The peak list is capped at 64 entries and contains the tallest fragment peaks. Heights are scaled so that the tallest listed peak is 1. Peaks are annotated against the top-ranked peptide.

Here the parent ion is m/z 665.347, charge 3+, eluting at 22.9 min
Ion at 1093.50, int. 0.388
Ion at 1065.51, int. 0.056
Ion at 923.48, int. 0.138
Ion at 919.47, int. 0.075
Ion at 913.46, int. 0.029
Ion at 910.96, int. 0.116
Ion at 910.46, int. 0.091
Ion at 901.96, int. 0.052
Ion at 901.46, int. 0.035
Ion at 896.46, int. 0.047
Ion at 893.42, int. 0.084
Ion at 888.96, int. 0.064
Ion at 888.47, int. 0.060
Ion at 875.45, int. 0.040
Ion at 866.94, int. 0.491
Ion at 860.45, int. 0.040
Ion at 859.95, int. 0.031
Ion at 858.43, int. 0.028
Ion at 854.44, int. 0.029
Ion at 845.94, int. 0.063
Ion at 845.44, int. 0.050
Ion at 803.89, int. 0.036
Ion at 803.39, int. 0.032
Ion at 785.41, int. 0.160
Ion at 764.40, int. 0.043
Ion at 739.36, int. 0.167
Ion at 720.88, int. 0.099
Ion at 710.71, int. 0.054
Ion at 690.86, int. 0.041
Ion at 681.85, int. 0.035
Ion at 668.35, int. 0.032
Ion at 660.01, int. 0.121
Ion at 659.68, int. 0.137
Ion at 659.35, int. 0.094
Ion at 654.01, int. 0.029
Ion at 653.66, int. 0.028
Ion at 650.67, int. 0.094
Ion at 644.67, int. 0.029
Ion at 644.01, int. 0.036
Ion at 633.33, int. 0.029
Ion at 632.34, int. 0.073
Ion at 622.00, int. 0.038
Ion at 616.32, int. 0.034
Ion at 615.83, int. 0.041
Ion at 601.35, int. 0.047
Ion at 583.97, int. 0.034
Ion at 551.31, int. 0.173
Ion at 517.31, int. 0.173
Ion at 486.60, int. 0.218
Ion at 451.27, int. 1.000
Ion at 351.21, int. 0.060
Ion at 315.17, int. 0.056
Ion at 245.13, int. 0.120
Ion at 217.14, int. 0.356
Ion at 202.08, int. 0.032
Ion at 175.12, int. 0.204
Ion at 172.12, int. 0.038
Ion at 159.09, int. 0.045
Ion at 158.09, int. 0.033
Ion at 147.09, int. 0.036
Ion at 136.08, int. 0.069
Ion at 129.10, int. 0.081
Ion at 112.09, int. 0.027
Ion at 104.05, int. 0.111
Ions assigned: 175.12 -> y1 | 517.31 -> y4 | 632.34 -> y5 | 451.27 -> y7++ | 551.31 -> y9++ | 615.83 -> y10++ | 875.45 -> y14++ | 583.97 -> y14+++ | 245.13 -> b2 | 893.42 -> b7 | 1093.50 -> b9 | 681.85 -> b11++ | 739.36 -> b12++ | 803.39 -> b13++ | 910.46 -> b15++ | 158.09 -> y1-NH3 | 720.88 -> y12-NH3++ | 785.41 -> y13-NH3++ | 866.94 -> y14-NH3++ | 923.48 -> y15-NH3++ | 901.46 -> b15-H2O++ | 217.14 -> a2 | 1065.51 -> a9 | 659.35 -> precursor-H2O+++ | 104.05 -> imm. M | 112.09 -> imm. R-NH3 | 136.08 -> imm. Y | 659.68 -> precursor-H2O+++ isotope | 803.89 -> b13++ isotope | 901.96 -> b15-H2O++ isotope | 910.96 -> b15++ isotope
Hits:
* MLYEAREAELRDQLTR: high, 99%
Modified residues: none | Matched intensity: 73% | Protein match: PD-(D/E)XK nuclease family transposase (DEACI_2145, A0A8S0X265) | Protein positions: 242-257 | Organism: Acididesulfobacillus acetoxydans | Precursor neutral mass: 1993.019 Da | Stretches of unproven order: M1-L2, Y3-R6, A8-E9, L10-R11, L14-T15

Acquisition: The sample material stems from Acididesulfobacillus acetoxydans. Proteolysis was carried out with trypsin. Fragmentation by HCD; spectra measured on Orbitrap Exploris 480.